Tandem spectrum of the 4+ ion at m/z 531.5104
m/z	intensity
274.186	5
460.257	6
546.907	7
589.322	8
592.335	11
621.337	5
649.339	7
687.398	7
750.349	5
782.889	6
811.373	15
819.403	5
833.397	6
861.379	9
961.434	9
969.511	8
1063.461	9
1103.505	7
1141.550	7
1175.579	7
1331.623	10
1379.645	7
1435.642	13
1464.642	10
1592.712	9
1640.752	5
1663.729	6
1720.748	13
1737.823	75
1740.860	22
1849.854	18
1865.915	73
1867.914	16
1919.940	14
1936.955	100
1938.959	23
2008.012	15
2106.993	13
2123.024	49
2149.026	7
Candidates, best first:
1) DAAKVCREFTEREQGEVR [0.90]
Modifications: none; Chemical formula: C87H143N29O31S; Cleavages seen: 6 of 17; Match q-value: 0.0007
Annotation: y2 at 274.186; y11 at 1379.645; y14 at 1737.823; y15 at 1865.915; y16 at 1936.955; y17 at 2008.012; b16 at 1849.854; y13-NH3²⁺ at 811.373; y16-NH3 at 1919.940; precursor at 2123.024

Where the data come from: This sample is of Mus musculus origin. No protease step here; the peptides were measured undigested. Recorded on timsTOF Pro.